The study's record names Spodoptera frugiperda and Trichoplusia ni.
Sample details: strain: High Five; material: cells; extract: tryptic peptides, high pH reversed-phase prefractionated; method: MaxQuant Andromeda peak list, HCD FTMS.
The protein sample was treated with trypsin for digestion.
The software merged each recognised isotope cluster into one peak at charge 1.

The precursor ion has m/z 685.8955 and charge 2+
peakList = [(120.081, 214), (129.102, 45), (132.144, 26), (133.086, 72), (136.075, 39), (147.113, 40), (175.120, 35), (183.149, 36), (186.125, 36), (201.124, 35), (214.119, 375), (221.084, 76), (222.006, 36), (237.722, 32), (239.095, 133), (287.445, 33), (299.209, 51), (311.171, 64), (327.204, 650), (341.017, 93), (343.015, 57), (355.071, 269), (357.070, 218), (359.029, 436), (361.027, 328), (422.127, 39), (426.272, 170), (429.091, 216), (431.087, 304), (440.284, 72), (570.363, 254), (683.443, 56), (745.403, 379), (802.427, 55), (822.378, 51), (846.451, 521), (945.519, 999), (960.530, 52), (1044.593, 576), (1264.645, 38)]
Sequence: [+43.0058]-GLLVVTPQLMTR (probable)
Modifications: carbamylation on the N-terminus
Formula: C60H107N17O17S
Error: +0.9 ppm
Matched intensity: 53%
Backbone bonds with an ion: 6 of 11
Ion assignments: 175.120: y1 | 745.403: y6 | 846.451: y7 | 945.519: y8 | 1044.593: y9 | 214.119: b2 | 327.204: b3 | 426.272: b4 | 186.125: a2 | 299.209: a3 | 201.124: int. VT